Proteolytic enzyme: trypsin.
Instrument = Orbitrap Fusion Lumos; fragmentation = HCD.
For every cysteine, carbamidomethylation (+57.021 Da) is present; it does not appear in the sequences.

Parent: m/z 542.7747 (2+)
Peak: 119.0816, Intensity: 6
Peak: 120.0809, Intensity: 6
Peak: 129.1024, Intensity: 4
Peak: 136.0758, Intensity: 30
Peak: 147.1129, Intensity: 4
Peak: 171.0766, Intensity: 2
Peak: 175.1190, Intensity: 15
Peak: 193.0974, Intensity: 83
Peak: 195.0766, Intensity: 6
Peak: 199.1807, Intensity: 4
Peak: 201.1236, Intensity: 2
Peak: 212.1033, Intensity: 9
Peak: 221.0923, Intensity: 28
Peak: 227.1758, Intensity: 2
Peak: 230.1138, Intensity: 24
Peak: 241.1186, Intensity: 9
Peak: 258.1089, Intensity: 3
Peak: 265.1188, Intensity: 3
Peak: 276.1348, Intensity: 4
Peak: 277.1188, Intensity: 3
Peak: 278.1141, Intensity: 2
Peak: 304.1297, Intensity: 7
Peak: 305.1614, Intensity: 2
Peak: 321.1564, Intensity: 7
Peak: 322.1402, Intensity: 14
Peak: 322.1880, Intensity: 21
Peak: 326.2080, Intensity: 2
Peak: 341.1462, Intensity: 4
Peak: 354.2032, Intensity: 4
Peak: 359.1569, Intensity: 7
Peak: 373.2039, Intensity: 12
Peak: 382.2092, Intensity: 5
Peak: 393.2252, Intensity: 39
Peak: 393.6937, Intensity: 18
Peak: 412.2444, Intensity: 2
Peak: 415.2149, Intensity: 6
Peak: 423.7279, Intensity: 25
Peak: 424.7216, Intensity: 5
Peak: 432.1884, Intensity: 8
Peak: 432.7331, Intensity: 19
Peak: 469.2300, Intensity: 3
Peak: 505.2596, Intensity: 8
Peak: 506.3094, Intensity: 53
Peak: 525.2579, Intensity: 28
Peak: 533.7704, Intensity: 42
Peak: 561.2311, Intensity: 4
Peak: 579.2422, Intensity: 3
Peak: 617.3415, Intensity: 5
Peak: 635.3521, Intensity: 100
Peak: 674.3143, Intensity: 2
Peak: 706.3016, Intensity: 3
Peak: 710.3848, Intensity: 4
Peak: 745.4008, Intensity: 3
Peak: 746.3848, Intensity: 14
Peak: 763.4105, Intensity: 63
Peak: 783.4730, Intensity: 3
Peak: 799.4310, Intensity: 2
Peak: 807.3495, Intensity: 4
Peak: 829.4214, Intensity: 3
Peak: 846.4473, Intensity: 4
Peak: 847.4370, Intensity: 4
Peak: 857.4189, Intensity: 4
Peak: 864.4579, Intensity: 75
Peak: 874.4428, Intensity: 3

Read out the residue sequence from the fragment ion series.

The precursor m/z of 542.7747 at charge 2+ translates to a neutral mass of 1083.535 Da.

y-ion series, C-terminus onward, starting at 19.018 (water plus a proton):
y1 175.1190: +156.1012 = R
y2 322.1880: +147.0690 = F
y3 393.2252: +71.0372 = A
y4 506.3094: +113.0842 = L/I
y5 635.3521: +129.0427 = perhaps E
y6 763.4105: +128.0584 = Q
y7 864.4579: +101.0474 = T
Remaining mass between the last y ion and MH+: 220.08 = possibly G + Y (order not shown)

Start at 1.007 (a proton) and follow the b series from the N-terminus:
b2 221.0923: +220.0850 = possibly G + Y (order not shown)
b3 322.1402: +101.0479 = T
b5 579.2422: +257.1020 = possibly A + W, or C(+57.02) + P, or E + Q (order not shown)

Result: [220.0850 Da]TQ[129.0427 Da]LAFR, incomplete where a mass is shown. Read L as L or I.

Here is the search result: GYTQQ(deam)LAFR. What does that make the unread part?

Gap 220.0850 -> GY (220.085)
Gap 129.0427 -> Q(deam) (129.043)
Whole peptide: calculated 1083.535 Da, measured 1083.535.

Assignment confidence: high, 99%
Fragment assignments: immonium F at 120.0809; immonium Y at 136.0758; y1 at 175.1190; a2 at 193.0974; internal-TQ-H2O at 212.1033; b2 at 221.0923; internal-TQ at 230.1138; internal-QQ(deam) at 258.1089; internal-YT at 265.1188; b3-H2O at 304.1297; y2-NH3 at 305.1614; b3 at 322.1402; y2 at 322.1880; internal-TQQ(deam)-H2O at 341.1462; internal-TQQ(deam) at 359.1569; y6++ at 382.2092; y3 at 393.2252; y7-H2O++ at 423.7279; b4-H2O at 432.1884; y7++ at 432.7331; y8-H2O++ at 505.2596; y4 at 506.3094; prec-H2O++ at 533.7704; b5-H2O at 561.2311; b5 at 579.2422; y5 at 635.3521; b6-H2O at 674.3143; y6-NH3 at 746.3848; y6 at 763.4105; y7-H2O at 846.4473; y7-NH3 at 847.4370; y7 at 864.4579